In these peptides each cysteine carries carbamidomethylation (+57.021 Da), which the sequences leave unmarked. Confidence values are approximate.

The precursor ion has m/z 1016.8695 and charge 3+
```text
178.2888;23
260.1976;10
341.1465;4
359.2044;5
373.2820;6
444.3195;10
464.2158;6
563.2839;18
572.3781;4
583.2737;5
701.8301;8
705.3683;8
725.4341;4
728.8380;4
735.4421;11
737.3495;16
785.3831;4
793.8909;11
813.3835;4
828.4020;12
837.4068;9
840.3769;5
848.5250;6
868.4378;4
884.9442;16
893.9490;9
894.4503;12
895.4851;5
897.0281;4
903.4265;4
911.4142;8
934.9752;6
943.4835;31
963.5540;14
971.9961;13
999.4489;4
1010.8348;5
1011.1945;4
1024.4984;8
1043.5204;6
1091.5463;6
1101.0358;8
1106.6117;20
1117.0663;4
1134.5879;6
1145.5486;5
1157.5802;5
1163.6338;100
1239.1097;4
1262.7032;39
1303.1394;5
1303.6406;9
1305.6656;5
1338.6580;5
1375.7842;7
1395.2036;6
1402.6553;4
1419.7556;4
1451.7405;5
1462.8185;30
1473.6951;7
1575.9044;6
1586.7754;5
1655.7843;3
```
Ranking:
1. YGDKVPENLEEQAISLVGE[+14.0157]DLYQALIK (90%)
Formula: C137H218N32O46
Error: +5.4 ppm
Backbone bonds with an ion: 19 of 26
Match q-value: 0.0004
Source protein: UDP-galactopyranose mutase (glf, P37747)
Residues: 123-149
Taxon: Escherichia coli
Neutral mass: 3047.587 Da
Assigned peaks:
- y2 +IK, 260.1976
- y3 +L, 373.2820
- y4 +A, 444.3195
- y5 +Q, 572.3781
- y6 +Y, 735.4421
- y7 +L, 848.5250
- y8 +D, 963.5540
- y9 +E[+14.0157], 1106.6117
- y10 +G, 1163.6338
- y11 +V, 1262.7032
- y12 +L, 1375.7842
- y13 +S, 1462.8185
- y14 +I, 1575.9044
- b4, 464.2158
- b5 +V, 563.2839
- b8 +PEN, 903.4265
- b10 +LE, 1145.5486
- b12 +EQ, 1402.6553
- b12++, 701.8301
- b13 +A, 1473.6951
- b13++, 737.3495
- b14 +I, 1586.7754
- b14++, 793.8909
- b15++ +S, 837.4068
- b16++ +L, 893.9490
- b17++ +V, 943.4835
- b18++ +G, 971.9961
- b19++ +E[+14.0157], 1043.5204
- b20++ +D, 1101.0358
- b21++ +L, 1157.5802
- b22++ +Y, 1239.1097
- b23++ +Q, 1303.1394
- b24++ +A, 1338.6580
- b25++ +L, 1395.2036
- b26++ +I, 1451.7405
- b13-NH3++, 728.8380
- b14-NH3++, 785.3831
- b15-H2O, 1655.7843
- b15-H2O++, 828.4020
- b16-H2O++, 884.9442
- b17-NH3++, 934.9752
- prec-NH3+++, 1011.1945
- internal-PEN, 341.1465
- internal-PENLE, 583.2737
- b16++ isotope, 894.4503
- b23++ isotope, 1303.6406

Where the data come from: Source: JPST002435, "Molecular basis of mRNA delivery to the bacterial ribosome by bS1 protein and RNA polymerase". The analysed material came from Escherichia coli. Recorded for this sample: fraction: peptide SEC fraction 6. The digest was prepared with trypsin. Instrument: Orbitrap Fusion Lumos, HCD.